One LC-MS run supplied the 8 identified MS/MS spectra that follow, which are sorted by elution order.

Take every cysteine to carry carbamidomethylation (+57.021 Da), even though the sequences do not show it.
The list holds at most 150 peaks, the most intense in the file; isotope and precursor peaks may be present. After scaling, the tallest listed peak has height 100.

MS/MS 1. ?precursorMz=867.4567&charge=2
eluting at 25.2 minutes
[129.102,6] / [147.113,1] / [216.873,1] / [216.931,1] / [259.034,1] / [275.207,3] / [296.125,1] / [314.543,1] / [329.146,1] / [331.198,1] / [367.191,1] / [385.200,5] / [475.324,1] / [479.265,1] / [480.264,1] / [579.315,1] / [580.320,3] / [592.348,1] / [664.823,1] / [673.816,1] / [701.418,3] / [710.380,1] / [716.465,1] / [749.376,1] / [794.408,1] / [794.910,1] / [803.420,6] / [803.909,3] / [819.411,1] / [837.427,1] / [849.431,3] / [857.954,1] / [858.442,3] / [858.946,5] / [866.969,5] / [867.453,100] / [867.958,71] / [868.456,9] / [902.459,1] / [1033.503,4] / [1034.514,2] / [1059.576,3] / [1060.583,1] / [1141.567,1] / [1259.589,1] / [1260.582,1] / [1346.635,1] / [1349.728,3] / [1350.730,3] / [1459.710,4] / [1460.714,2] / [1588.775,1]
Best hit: MPRPPPPEMPESLKK
ID confidence: 99%
Formula: C77H128N20O21S2
Backbone bonds with an ion: 8 of 14
Source protein: Phosphate carrier protein, mitochondrial (PSYICH_LOCUS10492, A0A9P0CVK1)
Location: 338-352
Species: Psylliodes chrysocephalus
Order not fixed by the main ion series: M1-R3, P6-E8, P10-E11
Labelled peaks:
- 129.102: y1-H2O
- 147.113: y1
- 275.207: y2
- 367.191: b3-H2O
- 385.200: b3
- 475.324: y4
- 579.315: b5
- 664.823: b12-H2O 2+
- 673.816: b12 2+
- 701.418: y6
- 794.408: b14 2+
- 794.910: b14 2+ isotope
- 858.442: p-H2O 2+
- 858.946: p-NH3 2+
- 867.453: p 2+
- 867.958: p 2+ isotope
- 868.456: p 2+ 2nd isotope
- 902.459: b8
- 1033.503: b9
- 1034.514: b9 isotope
- 1259.589: b11
- 1260.582: b11 isotope
- 1346.635: b12
- 1349.728: y12
- 1350.730: y12 isotope
- 1459.710: b13
- 1460.714: b13 isotope

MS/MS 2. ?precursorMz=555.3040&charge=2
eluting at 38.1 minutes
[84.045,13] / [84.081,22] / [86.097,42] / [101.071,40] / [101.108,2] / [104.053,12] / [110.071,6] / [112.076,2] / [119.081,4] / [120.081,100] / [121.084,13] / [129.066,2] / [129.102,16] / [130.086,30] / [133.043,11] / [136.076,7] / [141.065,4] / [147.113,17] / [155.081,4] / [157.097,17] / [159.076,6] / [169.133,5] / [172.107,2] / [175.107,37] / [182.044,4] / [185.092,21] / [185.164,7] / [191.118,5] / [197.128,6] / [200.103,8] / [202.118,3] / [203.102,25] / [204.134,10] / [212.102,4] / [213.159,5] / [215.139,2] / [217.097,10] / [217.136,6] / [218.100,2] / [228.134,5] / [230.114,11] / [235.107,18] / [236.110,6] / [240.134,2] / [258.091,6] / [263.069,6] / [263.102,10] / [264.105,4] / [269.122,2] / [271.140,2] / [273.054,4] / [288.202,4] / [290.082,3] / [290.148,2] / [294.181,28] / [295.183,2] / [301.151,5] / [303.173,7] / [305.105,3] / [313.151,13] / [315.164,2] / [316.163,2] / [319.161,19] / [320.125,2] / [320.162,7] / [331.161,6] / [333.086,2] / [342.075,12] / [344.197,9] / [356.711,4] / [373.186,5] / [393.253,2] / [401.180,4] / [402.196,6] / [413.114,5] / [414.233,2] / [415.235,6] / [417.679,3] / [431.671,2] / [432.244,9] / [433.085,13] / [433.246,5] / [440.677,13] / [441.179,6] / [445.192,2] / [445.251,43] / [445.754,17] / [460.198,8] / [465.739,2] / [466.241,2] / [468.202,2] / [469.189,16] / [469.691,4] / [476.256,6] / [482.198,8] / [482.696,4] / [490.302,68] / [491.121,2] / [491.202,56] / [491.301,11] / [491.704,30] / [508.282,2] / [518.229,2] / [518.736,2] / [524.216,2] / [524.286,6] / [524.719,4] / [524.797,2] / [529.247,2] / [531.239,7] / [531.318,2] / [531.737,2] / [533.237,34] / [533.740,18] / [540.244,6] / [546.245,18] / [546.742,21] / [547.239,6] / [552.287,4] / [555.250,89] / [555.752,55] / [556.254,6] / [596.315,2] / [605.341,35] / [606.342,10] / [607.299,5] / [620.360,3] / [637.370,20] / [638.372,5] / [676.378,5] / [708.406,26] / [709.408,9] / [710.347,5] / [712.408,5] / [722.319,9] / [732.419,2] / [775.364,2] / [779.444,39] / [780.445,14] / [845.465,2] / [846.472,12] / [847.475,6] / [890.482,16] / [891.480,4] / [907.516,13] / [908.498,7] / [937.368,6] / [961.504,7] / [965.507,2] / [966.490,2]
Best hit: TTQAAFPVFK
ID confidence: 99%
Formula: C53H80N12O14
Backbone bonds with an ion: 8 of 9
Source protein: Peroxisomal multifunctional enzyme type 2 (PSYICH_LOCUS8535, A0A9P0GF57)
Location: 129-138
Species: Psylliodes chrysocephalus
Order not fixed by the main ion series: none
Labelled peaks:
- 84.045: immonium Q-NH3
- 84.081: immonium K-NH3
- 101.071: immonium Q
- 101.108: immonium K
- 120.081: immonium F
- 121.084: immonium F isotope
- 129.102: y1-H2O
- 130.086: y1-NH3
- 147.113: y1
- 175.107: a2
- 185.092: b2-H2O
- 203.102: b2
- 271.140: int. QAA
- 290.148: int. AAF
- 294.181: y2
- 295.183: y2 isotope
- 301.151: int. TQA
- 313.151: b3-H2O
- 316.163: int. AFP
- 331.161: b3
- 344.197: int. FPV
- 393.253: y3
- 402.196: b4
- 415.235: int. AFPV
- 490.302: y4
- 491.301: y4 isotope
- 637.370: y5
- 638.372: y5 isotope
- 708.406: y6
- 709.408: y6 isotope
- 779.444: y7
- 780.445: y7 isotope
- 890.482: y8-NH3
- 891.480: y8-NH3 isotope

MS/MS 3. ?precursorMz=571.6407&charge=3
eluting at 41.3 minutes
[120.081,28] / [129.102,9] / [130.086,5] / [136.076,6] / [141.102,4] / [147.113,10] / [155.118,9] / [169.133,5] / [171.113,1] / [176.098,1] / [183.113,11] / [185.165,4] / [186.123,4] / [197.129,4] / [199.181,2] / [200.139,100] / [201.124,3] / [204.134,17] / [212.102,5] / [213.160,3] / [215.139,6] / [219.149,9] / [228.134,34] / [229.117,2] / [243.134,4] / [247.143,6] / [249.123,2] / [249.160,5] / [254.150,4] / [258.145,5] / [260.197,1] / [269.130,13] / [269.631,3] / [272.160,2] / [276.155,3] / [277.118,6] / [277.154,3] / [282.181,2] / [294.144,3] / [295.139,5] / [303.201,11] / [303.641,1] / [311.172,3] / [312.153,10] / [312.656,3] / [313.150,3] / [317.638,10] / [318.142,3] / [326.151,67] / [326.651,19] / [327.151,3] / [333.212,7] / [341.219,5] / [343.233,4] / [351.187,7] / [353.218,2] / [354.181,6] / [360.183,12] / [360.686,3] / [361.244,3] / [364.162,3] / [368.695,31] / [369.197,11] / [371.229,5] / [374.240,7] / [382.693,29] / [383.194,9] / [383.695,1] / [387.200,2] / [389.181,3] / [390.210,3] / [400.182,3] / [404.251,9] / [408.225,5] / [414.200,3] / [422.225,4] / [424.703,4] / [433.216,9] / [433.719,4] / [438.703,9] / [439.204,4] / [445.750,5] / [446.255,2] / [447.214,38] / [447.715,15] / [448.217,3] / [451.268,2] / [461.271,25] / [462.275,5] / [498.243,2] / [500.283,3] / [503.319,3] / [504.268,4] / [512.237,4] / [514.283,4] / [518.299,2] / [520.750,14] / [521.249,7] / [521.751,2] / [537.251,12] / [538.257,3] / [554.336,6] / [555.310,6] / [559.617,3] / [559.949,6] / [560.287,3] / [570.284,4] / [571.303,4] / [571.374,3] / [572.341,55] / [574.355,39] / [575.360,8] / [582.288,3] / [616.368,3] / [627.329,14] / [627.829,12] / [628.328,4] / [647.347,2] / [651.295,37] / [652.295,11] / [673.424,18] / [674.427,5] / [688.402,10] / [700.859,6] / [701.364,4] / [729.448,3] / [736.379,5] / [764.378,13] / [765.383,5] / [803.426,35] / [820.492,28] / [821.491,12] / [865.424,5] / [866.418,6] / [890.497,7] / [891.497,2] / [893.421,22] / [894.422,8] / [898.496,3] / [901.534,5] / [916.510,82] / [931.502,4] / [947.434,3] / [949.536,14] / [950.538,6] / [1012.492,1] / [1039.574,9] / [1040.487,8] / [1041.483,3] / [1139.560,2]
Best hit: RGHADNLEFVLSAVGK
ID confidence: 99%
Formula: C75H121N23O23
Backbone bonds with an ion: 13 of 15
Source protein: Fatty acid synthase (PSYICH_LOCUS15116, A0A9P0DBQ1)
Location: 801-816
Species: Psylliodes chrysocephalus
Order not fixed by the main ion series: R1-H3
Labelled peaks:
- 120.081: immonium F
- 129.102: y1-H2O
- 130.086: y1-NH3
- 147.113: y1
- 171.113: int. AV
- 176.098: b3 2+
- 183.113: int. LS-H2O
- 185.165: int. VL-CO
- 186.123: y2-H2O
- 201.124: int. LS
- 204.134: y2
- 213.160: int. VL
- 215.139: int. LE-CO
- 219.149: int. FV-CO
- 243.134: int. LE
- 247.143: int. FV
- 249.123: int. EF-CO
- 254.150: int. LSA-H2O
- 258.145: int. SAV
- 269.130: b5 2+
- 269.631: b5 2+ isotope
- 272.160: int. LSA
- 277.118: int. EF
- 303.201: y3
- 317.638: b6-NH3 2+
- 318.142: b6-NH3 2+ isotope
- 326.151: b6 2+
- 326.651: b6 2+ isotope
- 327.151: b6 2+ 2nd isotope
- 351.187: b3
- 371.229: int. VLSA
- 374.240: y4
- 382.693: b7 2+
- 383.194: b7 2+ isotope
- 383.695: b7 2+ 2nd isotope
- 414.200: int. ADNL
- 422.225: b4
- 438.703: b8-NH3 2+
- 439.204: b8-NH3 2+ isotope
- 447.214: b8 2+
- 447.715: b8 2+ isotope
- 448.217: b8 2+ 2nd isotope
- 461.271: y5
- 462.275: y5 isotope
- 512.237: b9-NH3 2+
- 520.750: b9 2+
- 521.249: b9 2+ isotope
- 521.751: b9 2+ 2nd isotope
- 537.251: b5
- 538.257: b5 isotope
- 574.355: y6
- 575.360: y6 isotope
- 651.295: b6
- 652.295: b6 isotope
- 673.424: y7
- 674.427: y7 isotope
- 736.379: a7
- 764.378: b7
- 765.383: b7 isotope
- 820.492: y8
- 821.491: y8 isotope
- 865.424: a8
- 893.421: b8
- 894.422: b8 isotope
- 949.536: y9
- 950.538: y9 isotope
- 1012.492: a9
- 1040.487: b9
- 1041.483: b9 isotope
- 1139.560: b10
Another precursor seems to contribute: NIIDNAVASVK [z=2] - b2 228.134, y3 333.212, b3 341.219, y4 404.251, y5 503.319, b5 570.284, y7 688.402, y8 803.426, y9 916.510

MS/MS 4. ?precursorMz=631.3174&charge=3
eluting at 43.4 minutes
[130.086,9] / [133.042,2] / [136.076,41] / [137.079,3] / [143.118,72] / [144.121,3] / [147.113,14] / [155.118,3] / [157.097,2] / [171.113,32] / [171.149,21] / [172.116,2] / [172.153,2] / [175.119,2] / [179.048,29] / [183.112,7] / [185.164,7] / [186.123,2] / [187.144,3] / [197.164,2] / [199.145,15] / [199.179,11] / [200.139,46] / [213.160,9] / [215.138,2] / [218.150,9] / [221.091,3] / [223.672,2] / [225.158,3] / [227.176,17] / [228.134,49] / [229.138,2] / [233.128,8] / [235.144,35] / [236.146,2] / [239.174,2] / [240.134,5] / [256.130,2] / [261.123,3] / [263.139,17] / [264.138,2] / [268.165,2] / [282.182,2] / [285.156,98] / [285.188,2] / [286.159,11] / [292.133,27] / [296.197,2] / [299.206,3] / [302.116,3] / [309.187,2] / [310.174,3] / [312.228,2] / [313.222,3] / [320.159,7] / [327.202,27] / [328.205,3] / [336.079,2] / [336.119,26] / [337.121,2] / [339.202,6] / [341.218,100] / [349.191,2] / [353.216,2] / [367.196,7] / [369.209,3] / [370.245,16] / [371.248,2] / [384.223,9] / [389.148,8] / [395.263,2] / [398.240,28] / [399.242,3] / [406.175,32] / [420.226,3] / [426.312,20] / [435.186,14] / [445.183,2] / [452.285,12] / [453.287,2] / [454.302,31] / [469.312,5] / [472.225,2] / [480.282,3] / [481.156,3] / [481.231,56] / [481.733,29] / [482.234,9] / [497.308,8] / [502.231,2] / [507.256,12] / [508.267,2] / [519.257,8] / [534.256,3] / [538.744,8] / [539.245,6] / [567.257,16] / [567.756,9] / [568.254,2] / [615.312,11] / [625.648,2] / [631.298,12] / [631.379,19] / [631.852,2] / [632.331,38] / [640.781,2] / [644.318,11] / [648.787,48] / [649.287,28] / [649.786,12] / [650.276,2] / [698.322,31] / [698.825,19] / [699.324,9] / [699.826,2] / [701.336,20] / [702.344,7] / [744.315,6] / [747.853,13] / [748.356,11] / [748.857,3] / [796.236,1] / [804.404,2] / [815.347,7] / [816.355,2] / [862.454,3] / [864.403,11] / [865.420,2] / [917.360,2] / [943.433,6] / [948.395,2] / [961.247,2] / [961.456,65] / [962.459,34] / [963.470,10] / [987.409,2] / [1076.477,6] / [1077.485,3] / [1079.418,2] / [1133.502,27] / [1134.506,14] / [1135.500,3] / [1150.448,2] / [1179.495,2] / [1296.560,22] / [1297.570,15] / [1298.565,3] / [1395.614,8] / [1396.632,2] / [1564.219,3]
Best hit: GINLVVYGDPYGHSAMAK
ID confidence: 99%
Formula: C85H130N22O25S
Backbone bonds with an ion: 16 of 17
Source protein: Saccharopine dehydrogenase (NAD(+), L-glutamate-forming) (PSYICH_LOCUS3870, A0A9P0CQT4)
Location: 861-878
Species: Psylliodes chrysocephalus
Order not fixed by the main ion series: G1-I2
Labelled peaks:
- 130.086: y1-NH3
- 136.076: immonium Y
- 137.079: immonium Y isotope
- 143.118: a2
- 144.121: a2 isotope
- 147.113: y1
- 171.113: b2
- 171.149: int. VV-CO
- 172.116: b2 isotope
- 172.153: int. VV-CO isotope
- 185.164: int. LV-CO
- 199.145: int. VV
- 200.139: y2-H2O
- 213.160: int. LV
- 218.150: y2
- 221.091: int. YG
- 228.134: int. IN
- 229.138: int. IN isotope
- 233.128: int. PY-CO
- 235.144: int. VY-CO
- 236.146: int. VY-CO isotope
- 261.123: int. PY
- 263.139: int. VY
- 285.156: b3
- 286.159: b3 isotope
- 312.228: int. LVV
- 320.159: int. VYG
- 327.202: int. NLV
- 328.205: int. NLV isotope
- 336.119: int. YGD
- 337.121: int. YGD isotope
- 341.218: int. INL
- 349.191: y3
- 370.245: a4
- 371.248: a4 isotope
- 398.240: b4
- 399.242: b4 isotope
- 420.226: y4
- 435.186: int. VYGD
- 445.183: int. YGHS
- 469.312: a5
- 472.225: y9-H2O 2+
- 480.282: b5-NH3
- 481.231: y9 2+
- 481.733: y9 2+ isotope
- 482.234: y9 2+ 2nd isotope
- 497.308: b5
- 507.256: y5
- 538.744: y10 2+
- 539.245: y10 2+ isotope
- 567.257: y11 2+
- 567.756: y11 2+ isotope
- 568.254: y11 2+ 2nd isotope
- 625.648: p-NH3 3+
- 644.318: y6
- 648.787: y12 2+
- 649.287: y12 2+ isotope
- 649.786: y12 2+ 2nd isotope
- 698.322: y13 2+
- 698.825: y13 2+ isotope
- 699.324: y13 2+ 2nd isotope
- 699.826: y13 2+ 3rd isotope
- 701.336: y7
- 702.344: y7 isotope
- 747.853: y14 2+
- 748.356: y14 2+ isotope
- 748.857: y14 2+ 2nd isotope
- 804.404: y15 2+
- 864.403: y8
- 961.456: y9
- 962.459: y9 isotope
- 963.470: y9 2nd isotope
- 1076.477: y10
- 1077.485: y10 isotope
- 1133.502: y11
- 1134.506: y11 isotope
- 1135.500: y11 2nd isotope
- 1296.560: y12
- 1297.570: y12 isotope
- 1298.565: y12 2nd isotope

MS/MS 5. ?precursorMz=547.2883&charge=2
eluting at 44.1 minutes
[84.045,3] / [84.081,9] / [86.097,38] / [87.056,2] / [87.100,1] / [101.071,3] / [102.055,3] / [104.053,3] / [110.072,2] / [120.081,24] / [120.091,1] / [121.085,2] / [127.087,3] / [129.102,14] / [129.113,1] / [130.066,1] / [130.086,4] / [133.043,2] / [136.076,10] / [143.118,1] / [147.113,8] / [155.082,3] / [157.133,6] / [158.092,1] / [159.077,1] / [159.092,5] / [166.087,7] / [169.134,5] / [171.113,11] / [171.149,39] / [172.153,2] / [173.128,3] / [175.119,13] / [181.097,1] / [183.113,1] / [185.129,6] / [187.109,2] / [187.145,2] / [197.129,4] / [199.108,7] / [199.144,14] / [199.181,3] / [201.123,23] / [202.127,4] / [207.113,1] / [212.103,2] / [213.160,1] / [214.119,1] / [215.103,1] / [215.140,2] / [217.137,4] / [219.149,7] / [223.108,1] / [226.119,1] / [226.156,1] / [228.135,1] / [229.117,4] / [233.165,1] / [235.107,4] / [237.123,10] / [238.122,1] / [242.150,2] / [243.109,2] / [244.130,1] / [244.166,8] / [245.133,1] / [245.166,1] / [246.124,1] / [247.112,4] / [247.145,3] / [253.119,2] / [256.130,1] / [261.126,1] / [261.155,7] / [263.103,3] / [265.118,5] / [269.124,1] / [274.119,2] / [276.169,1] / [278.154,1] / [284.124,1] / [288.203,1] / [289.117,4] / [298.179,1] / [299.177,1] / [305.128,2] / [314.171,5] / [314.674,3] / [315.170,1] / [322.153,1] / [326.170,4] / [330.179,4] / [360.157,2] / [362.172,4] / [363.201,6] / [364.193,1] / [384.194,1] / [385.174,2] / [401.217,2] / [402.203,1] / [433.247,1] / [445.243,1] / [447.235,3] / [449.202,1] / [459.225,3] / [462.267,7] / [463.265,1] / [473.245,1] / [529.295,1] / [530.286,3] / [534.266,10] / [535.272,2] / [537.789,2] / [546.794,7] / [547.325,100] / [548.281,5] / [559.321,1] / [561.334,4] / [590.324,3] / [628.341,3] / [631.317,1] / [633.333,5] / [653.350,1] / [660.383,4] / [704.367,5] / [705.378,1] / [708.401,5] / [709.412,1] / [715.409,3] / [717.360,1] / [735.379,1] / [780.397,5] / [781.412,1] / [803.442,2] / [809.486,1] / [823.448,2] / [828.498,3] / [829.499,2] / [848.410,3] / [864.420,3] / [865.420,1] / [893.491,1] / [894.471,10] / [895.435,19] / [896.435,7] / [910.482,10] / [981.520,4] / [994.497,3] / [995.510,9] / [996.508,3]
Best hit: VVDFVSWNK
ID confidence: 99%
Formula: C52H76N12O14
Backbone bonds with an ion: 8 of 8
Source protein: C-type lectin domain-containing protein (PSYICH_LOCUS13217, A0A9P0D2A9)
Location: 246-254
Species: Psylliodes chrysocephalus
Order not fixed by the main ion series: none
Labelled peaks:
- 84.081: immonium K-NH3
- 87.056: immonium N
- 120.081: immonium F
- 121.085: immonium F isotope
- 129.102: y1-H2O
- 130.086: y1-NH3
- 147.113: y1
- 159.092: immonium W
- 171.149: a2
- 172.153: a2 isotope
- 199.144: b2
- 244.130: y2-NH3
- 261.155: y2
- 314.171: b3
- 362.172: int. VDF
- 447.235: y3
- 449.202: int. DFVS
- 534.266: y4
- 535.272: y4 isotope
- 633.333: y5
- 780.397: y6
- 895.435: y7
- 896.435: y7 isotope
- 994.497: y8
Another precursor seems to contribute: IASYLQIMR [z=2] - y1 175.119, b2 185.129, y5 660.383, y6 823.448, y7 910.482, y8 981.520

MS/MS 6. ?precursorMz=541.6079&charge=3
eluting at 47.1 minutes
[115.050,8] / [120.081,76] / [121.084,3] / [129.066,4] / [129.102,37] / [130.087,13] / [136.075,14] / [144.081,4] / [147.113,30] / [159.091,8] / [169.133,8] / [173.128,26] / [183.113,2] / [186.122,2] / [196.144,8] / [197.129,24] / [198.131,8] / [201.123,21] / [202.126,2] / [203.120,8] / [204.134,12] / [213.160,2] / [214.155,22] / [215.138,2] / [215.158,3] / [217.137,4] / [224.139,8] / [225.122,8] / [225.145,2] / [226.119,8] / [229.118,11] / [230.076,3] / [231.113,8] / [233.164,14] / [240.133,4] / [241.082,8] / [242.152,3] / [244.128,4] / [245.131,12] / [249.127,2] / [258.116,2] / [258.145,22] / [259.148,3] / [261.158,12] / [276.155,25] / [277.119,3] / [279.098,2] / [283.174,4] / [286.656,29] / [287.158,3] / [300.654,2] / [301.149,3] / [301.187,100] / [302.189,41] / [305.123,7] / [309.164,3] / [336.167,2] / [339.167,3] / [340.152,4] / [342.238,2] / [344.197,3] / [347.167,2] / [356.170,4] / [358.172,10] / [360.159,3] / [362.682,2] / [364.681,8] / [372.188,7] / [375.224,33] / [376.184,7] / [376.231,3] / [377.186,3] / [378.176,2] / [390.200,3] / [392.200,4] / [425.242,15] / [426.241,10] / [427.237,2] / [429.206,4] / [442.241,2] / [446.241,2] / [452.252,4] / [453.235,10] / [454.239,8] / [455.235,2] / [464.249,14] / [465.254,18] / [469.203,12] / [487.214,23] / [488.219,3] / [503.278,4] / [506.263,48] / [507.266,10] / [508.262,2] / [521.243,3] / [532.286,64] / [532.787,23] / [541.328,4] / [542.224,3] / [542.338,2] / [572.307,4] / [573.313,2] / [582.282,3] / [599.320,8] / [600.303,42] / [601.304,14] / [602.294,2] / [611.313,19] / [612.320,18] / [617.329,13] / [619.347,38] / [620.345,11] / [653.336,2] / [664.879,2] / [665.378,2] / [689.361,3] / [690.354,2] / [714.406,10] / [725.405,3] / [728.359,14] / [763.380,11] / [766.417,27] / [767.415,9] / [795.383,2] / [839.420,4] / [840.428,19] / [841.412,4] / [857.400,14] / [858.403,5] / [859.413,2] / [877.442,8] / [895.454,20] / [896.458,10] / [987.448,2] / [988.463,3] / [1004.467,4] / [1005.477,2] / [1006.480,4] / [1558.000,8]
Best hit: GGDKELQEFLMVEK
ID confidence: 99%
Formula: C71H115N17O24S
Backbone bonds with an ion: 12 of 13
Source protein: Mitochondrial import inner membrane translocase subunit (PSYICH_LOCUS1015, A0A9P0CFH7)
Location: 15-28
Species: Psylliodes chrysocephalus
Order not fixed by the main ion series: none
Labelled peaks:
- 115.050: b2
- 120.081: immonium F
- 121.084: immonium F isotope
- 129.102: y1-H2O
- 130.087: y1-NH3
- 147.113: y1
- 230.076: b3
- 258.145: y2-H2O
- 259.148: y2-H2O isotope
- 276.155: y2
- 300.654: b6 2+
- 301.149: int. GDK
- 344.197: int. LMV
- 356.170: b7-NH3 2+
- 358.172: b4
- 360.159: int. MVE
- 364.681: b7 2+
- 375.224: y3
- 376.231: y3 isotope
- 390.200: int. EFL
- 392.200: int. FLM
- 429.206: b8 2+
- 465.254: y11 3+
- 469.203: b5-H2O
- 487.214: b5
- 488.219: b5 isotope
- 506.263: y4
- 507.266: y4 isotope
- 521.243: int. EFLM
- 572.307: a6
- 573.313: a6 isotope
- 582.282: b6-H2O
- 600.303: b6
- 601.304: b6 isotope
- 619.347: y5
- 620.345: y5 isotope
- 728.359: b7
- 766.417: y6
- 767.415: y6 isotope
- 857.400: b8
- 858.403: b8 isotope
- 859.413: b8 2nd isotope
- 877.442: y7-H2O
- 895.454: y7
- 896.458: y7 isotope
- 987.448: b9-NH3
- 1004.467: b9
- 1005.477: b9 isotope

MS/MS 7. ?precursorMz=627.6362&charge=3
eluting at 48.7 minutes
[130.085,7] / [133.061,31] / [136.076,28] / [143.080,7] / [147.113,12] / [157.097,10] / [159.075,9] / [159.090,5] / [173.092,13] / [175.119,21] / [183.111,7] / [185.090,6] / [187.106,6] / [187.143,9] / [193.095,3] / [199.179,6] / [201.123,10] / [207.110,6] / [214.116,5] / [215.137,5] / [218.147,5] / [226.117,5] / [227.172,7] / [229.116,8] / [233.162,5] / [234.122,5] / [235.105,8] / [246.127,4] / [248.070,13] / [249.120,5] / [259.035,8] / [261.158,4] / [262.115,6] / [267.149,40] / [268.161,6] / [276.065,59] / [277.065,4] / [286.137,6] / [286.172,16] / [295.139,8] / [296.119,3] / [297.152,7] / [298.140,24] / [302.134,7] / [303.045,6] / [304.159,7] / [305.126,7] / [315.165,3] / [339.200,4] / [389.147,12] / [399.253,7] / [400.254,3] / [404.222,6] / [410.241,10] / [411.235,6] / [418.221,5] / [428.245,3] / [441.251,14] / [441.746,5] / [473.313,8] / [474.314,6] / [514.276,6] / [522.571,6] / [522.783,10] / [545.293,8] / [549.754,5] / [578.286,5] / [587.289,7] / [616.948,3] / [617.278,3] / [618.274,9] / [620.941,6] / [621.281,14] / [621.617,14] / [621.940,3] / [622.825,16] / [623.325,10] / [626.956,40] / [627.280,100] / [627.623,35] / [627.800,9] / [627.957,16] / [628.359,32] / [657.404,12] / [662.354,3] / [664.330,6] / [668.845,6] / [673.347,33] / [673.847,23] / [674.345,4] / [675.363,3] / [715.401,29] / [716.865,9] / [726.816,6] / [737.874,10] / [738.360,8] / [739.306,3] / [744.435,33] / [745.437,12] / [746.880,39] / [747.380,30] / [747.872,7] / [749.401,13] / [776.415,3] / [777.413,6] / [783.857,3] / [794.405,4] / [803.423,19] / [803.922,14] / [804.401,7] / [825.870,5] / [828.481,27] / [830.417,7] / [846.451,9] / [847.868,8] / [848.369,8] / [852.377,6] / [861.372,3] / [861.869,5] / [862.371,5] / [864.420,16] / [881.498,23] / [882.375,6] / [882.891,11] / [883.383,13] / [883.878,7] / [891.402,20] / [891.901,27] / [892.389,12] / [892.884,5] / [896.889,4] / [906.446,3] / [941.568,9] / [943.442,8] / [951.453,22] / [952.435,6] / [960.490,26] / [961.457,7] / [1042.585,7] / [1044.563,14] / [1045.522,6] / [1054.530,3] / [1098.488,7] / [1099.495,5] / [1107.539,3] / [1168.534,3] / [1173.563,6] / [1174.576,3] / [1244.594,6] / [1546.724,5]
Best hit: DCLFTAEYHSGQLALR
ID confidence: 99%
Formula: C82H125N23O26S
Backbone bonds with an ion: 9 of 15
Source protein: Fascin-like domain-containing protein (PSYICH_LOCUS8460, A0A9P0CY89)
Location: 229-244
Species: Psylliodes chrysocephalus
Order not fixed by the main ion series: D1-C2, A6-E7, G11-L15
Labelled peaks:
- 136.076: immonium Y
- 175.119: y1
- 248.070: a2
- 276.065: b2
- 277.065: b2 isotope
- 302.134: int. TAE
- 389.147: b3
- 441.251: y8 2+
- 522.783: y9 2+
- 622.825: y11 2+
- 623.325: y11 2+ isotope
- 657.404: y6
- 673.347: y12 2+
- 673.847: y12 2+ isotope
- 674.345: y12 2+ 2nd isotope
- 737.874: y13-H2O 2+
- 738.360: y13-NH3 2+
- 744.435: y7
- 745.437: y7 isotope
- 746.880: y13 2+
- 747.380: y13 2+ isotope
- 803.423: y14 2+
- 803.922: y14 2+ isotope
- 881.498: y8
- 1044.563: y9
Another precursor seems to contribute: AAATLLSPIDVGK [z=2] - b2 143.080, y1 147.113, b4 315.165, y7 715.401, y8 828.481, y9 941.568

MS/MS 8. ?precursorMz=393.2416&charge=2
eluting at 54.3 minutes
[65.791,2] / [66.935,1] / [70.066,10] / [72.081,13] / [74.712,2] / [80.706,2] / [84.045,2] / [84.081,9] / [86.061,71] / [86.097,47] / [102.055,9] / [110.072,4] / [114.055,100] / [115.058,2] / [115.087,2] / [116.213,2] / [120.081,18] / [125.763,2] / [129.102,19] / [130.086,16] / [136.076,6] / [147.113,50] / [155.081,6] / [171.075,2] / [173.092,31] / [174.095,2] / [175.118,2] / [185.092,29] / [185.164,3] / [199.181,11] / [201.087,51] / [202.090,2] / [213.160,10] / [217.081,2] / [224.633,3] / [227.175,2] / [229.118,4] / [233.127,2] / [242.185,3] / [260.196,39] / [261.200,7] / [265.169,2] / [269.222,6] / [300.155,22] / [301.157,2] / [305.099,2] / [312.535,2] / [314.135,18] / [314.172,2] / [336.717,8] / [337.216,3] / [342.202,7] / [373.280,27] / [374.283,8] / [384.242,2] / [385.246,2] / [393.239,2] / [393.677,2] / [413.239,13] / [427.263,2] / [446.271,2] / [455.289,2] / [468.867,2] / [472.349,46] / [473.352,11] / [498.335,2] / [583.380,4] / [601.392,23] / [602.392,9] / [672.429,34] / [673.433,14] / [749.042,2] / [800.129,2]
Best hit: [+42.0106]-AAEVLLK
ID confidence: 99%
Formula: C36H64N8O11
Backbone bonds with an ion: 6 of 6
Source protein: ABC transporter domain-containing protein (PSYICH_LOCUS3900, A0A9P0CNL7)
Location: 2-8
Species: Psylliodes chrysocephalus
Order not fixed by the main ion series: none
Labelled peaks:
- 72.081: immonium V
- 84.045: immonium E-H2O
- 84.081: immonium K-NH3
- 86.061: a1
- 86.097: immonium L/I
- 102.055: immonium E
- 114.055: b1
- 115.058: b1 isotope
- 129.102: y1-H2O
- 130.086: y1-NH3
- 147.113: y1
- 173.092: int. AE-CO
- 174.095: int. AE-CO isotope
- 185.092: b2
- 185.164: int. VL-CO
- 199.181: int. LL-CO
- 201.087: int. AE
- 202.090: int. AE isotope
- 213.160: int. VL
- 227.175: int. LL
- 229.118: int. EV
- 242.185: y2-H2O
- 260.196: y2
- 261.200: y2 isotope
- 300.155: int. AEV
- 301.157: int. AEV isotope
- 314.135: b3
- 336.717: y6 2+
- 337.216: y6 2+ isotope
- 342.202: int. EVL
- 373.280: y3
- 374.283: y3 isotope
- 393.239: p 2+
- 413.239: int. AEVL
- 455.289: int. EVLL
- 472.349: y4
- 473.352: y4 isotope
- 583.380: y5-H2O
- 601.392: y5
- 602.392: y5 isotope
- 672.429: y6
- 673.433: y6 isotope

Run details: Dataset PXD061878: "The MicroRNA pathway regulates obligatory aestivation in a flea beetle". Organism: Psylliodes chrysocephalus. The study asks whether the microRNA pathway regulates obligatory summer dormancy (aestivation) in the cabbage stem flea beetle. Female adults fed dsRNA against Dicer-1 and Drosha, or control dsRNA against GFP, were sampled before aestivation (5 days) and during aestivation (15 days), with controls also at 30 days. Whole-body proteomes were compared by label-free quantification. Recorded for this sample: material: whole body, adult females (pool of 4). Enzyme: trypsin. Note that the data were acquired on Q Exactive with HCD fragmentation.